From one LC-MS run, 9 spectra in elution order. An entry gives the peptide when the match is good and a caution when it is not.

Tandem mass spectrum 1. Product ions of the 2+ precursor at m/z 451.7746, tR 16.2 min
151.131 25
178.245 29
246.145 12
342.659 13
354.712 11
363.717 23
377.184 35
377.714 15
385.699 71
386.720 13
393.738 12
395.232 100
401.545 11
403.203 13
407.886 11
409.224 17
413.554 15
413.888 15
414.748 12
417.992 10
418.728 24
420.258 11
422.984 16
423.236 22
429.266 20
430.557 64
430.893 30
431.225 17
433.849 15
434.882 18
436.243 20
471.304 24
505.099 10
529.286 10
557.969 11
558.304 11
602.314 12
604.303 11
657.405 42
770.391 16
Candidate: SRVKSVNL
Match confidence: 0.85
Next best: another sequence or form (0.15)
Calculated monoisotopic mass: 901.5345 Da
Cleavages seen: 2 of 7
Order taken from the database: S1-K4, S5-V6, N7-L8
Peaks accounted for:
246.145  y2
377.714  b7-NH3²⁺
471.304  b4
657.405  b6

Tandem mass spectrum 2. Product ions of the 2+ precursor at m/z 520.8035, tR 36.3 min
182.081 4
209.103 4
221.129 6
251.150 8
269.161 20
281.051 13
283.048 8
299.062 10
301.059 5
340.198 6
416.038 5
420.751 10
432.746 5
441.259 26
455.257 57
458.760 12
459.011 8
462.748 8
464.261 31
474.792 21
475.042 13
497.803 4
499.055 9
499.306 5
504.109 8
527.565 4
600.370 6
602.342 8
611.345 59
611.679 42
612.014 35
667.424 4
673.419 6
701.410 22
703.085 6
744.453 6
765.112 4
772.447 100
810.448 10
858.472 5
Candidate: ARFVQVAHL
Match confidence: 0.85
Next best: VQRGFLAHI (0.15)
More than one peptide fits the precursor and some of the fragments.
Calculated monoisotopic mass: 1039.5927 Da
Cleavages seen: 4 of 8
Order taken from the database: A1-Q5
Peaks accounted for (best match):
251.150  y2-H2O
269.161  y2
340.198  y3
455.257  b8²⁺
602.342  b5
673.419  a6
701.410  b6
744.453  a7
772.447  b7

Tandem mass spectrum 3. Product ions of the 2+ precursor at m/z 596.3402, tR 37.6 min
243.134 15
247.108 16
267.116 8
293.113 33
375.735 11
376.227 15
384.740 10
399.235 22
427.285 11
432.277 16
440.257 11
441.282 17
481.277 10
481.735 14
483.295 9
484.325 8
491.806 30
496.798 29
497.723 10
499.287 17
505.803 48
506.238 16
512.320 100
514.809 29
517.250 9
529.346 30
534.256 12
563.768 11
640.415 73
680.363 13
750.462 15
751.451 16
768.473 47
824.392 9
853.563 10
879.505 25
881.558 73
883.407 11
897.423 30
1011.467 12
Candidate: REILKQIEY
Match confidence: 0.99
Calculated monoisotopic mass: 1190.6659 Da
Cleavages seen: 6 of 8
Order taken from the database: R1-I3
Peaks accounted for:
243.134  internal-EI
293.113  y2-H2O
375.735  b6-H2O²⁺
376.227  b6-NH3²⁺
384.740  b6²⁺
399.235  b3
432.277  b7-H2O²⁺
441.282  b7²⁺
484.325  a4
496.798  b8-H2O²⁺
499.287  internal-KQIE
505.803  b8²⁺
512.320  b4
534.256  y4-H2O
640.415  b5
680.363  y5
750.462  b6-H2O
751.451  b6-NH3
768.473  b6
853.563  a7
881.558  b7

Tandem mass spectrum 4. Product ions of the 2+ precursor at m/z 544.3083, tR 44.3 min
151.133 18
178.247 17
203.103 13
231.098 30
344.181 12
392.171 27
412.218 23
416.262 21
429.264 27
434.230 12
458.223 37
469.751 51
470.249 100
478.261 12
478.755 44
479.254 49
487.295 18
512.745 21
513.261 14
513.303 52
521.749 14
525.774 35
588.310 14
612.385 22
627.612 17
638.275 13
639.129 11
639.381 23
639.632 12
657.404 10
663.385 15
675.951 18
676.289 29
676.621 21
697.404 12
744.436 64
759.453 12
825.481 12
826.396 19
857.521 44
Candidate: TEISLQQRL
Match confidence: 0.98
Calculated monoisotopic mass: 1086.6033 Da
Cleavages seen: 4 of 8
Order taken from the database: T1-E2, L5-Q6, Q7-L9
Peaks accounted for:
203.103  a2
231.098  b2
344.181  b3
416.262  y3
429.264  y7²⁺
470.249  b8-NH3²⁺
657.404  y5
744.436  y6
857.521  y7

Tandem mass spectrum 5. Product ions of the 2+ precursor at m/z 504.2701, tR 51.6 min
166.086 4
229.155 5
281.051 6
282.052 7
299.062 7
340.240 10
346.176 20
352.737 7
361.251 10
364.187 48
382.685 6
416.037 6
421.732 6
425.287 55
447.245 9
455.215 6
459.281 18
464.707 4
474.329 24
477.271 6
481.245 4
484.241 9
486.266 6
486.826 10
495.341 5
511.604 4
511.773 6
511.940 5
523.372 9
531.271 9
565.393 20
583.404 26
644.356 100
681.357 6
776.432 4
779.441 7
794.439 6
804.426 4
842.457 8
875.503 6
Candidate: MRTAALPTF
Match confidence: 0.90
Calculated monoisotopic mass: 1006.5270 Da
Cleavages seen: 3 of 8
Order taken from the database: M1-A5, P7-T8
Peaks accounted for:
166.086  y1
346.176  y3-H2O
364.187  y3
421.732  b8²⁺
477.271  y4
531.271  b5
644.356  b6
842.457  b8

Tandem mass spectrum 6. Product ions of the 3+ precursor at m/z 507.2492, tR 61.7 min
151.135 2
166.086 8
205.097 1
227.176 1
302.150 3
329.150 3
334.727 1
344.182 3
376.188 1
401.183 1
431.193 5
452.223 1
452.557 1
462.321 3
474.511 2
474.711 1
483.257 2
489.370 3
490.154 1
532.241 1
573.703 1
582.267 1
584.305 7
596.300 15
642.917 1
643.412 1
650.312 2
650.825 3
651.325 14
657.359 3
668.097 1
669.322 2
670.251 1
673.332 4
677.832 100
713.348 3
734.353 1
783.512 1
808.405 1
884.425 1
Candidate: RYFDPLRNEYF
Match confidence: 0.90
Calculated monoisotopic mass: 1518.7256 Da
Cleavages seen: 3 of 10
Order taken from the database: R1-D4, P5-E9
Peaks accounted for:
166.086  y1
329.150  y2
582.267  b4
596.300  b9²⁺
669.322  b10-NH3²⁺
677.832  b10²⁺

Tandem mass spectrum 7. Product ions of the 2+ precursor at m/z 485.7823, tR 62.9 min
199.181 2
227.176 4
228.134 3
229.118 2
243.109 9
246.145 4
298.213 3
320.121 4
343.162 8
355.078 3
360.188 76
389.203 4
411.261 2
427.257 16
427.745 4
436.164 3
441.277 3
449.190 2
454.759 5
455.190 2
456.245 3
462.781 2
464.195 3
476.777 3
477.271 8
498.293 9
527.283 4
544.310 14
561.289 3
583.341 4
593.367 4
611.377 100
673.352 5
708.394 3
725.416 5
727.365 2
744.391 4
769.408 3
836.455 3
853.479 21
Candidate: LLAEALNQV
Match confidence: 0.99
Calculated monoisotopic mass: 969.5495 Da
Cleavages seen: 7 of 8
Order taken from the database: none
Peaks accounted for:
199.181  a2
227.176  b2
228.134  y2-H2O
229.118  y2-NH3
243.109  internal-NQ
246.145  y2
298.213  b3
343.162  y3-NH3
360.188  y3
427.257  b4
456.245  y4-NH3
476.777  prec-H2O²⁺
477.271  prec-NH3²⁺
498.293  b5
527.283  y5-NH3
544.310  y5
593.367  b6-H2O
611.377  b6
673.352  y6
708.394  b7-NH3
725.416  b7
727.365  y7-NH3
744.391  y7
836.455  b8-NH3
853.479  b8

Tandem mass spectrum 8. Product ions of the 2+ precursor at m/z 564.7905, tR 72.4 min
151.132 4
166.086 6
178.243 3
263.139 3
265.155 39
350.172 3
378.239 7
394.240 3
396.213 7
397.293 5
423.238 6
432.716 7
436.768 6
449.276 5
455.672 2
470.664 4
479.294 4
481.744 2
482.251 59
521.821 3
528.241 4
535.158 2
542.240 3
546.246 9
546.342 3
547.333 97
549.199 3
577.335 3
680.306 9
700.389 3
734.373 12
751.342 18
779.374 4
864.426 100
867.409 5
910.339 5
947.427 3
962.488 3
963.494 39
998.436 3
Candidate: YYPQQAIVF
Match confidence: 0.99
Calculated monoisotopic mass: 1127.5651 Da
Cleavages seen: 5 of 8
Order taken from the database: Y1-Q4
Peaks accounted for:
166.086  y1
265.155  y2
378.239  y3
449.276  y4
577.335  y5
680.306  b5
751.342  b6
864.426  b7
963.494  b8

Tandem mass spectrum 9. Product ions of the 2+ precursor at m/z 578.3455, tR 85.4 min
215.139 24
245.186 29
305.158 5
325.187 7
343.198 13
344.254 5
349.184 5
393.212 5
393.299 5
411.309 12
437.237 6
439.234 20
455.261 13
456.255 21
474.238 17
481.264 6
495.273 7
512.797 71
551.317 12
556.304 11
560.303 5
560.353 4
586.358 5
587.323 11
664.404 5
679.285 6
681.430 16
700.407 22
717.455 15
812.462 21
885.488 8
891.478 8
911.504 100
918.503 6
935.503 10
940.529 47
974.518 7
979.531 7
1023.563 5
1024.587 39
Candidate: KYFPYLVLL
Match confidence: 0.50
Next best: KYFPYLVLI (0.50)
Mass alone cannot separate the I and L versions.
Peaks accounted for (best match):
245.186  y2
344.254  y3
439.234  b3
456.255  b7²⁺
512.797  b8²⁺
586.358  internal-PYLVL
717.455  y6
911.504  b7
1024.587  b8

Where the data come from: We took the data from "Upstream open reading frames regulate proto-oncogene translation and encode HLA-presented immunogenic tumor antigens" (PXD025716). The specimen is from Homo sapiens. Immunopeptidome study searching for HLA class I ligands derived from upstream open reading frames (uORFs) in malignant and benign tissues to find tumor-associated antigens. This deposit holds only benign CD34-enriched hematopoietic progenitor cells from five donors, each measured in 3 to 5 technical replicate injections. Sample details: material: CD34-enriched hematopoietic progenitor cells from mobilized blood; clinical group: benign (no hematological malignancy); extract: HLA class I peptides (W6/32 immunoaffinity); method: nano-LC-MS/MS, Orbitrap Fusion Lumos, CID, positive. Sample preparation did not include digestion with a protease. Fragmentation used: CID.